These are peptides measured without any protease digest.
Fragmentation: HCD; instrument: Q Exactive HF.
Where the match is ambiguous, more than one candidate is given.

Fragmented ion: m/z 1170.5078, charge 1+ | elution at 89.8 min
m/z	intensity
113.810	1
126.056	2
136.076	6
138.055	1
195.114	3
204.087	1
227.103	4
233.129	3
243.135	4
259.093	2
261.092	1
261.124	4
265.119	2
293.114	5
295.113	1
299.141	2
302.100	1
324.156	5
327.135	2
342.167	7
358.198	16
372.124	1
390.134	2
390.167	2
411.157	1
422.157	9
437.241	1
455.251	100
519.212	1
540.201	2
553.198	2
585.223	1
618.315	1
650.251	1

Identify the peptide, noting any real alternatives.
YEEMYPPEI [99%]

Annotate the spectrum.
136.076  imm. Y
195.114  PP internal
227.103  PE internal
233.129  YP-CO internal
243.135  y2-H2O
259.093  EE internal
261.092  EM internal
261.124  YP internal
265.119  a2
293.114  b2
295.113  MY internal
324.156  PPE internal
358.198  y3
372.124  EEM-H2O internal
390.134  EEM internal
422.157  b3
437.241  y4-H2O
455.251  y4
553.198  b4
618.315  y5

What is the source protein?
G2/mitotic-specific cyclin-B1 (CCNB1, P14635), residues 258 to 266.

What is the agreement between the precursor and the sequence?
We calculate m/z 1170.5024, so the error is +4.7 ppm.

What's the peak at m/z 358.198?
m/z 358.198: y3, the last 3 residues (PEI), charge 1+.

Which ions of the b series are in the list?
b2, b3 and b4.